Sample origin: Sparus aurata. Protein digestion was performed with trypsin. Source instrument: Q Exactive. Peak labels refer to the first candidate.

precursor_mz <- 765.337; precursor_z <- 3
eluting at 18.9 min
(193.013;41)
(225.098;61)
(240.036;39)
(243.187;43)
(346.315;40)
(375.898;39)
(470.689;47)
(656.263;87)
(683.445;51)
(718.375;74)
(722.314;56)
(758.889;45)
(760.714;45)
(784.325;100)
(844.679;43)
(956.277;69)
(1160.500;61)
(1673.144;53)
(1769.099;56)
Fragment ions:
718.38	y6
225.10	b2
656.26	b6
784.33	b7
Interpretation: HSQTSDQNTSSM(+15.99)QQNQDTLK (tentative, 60%)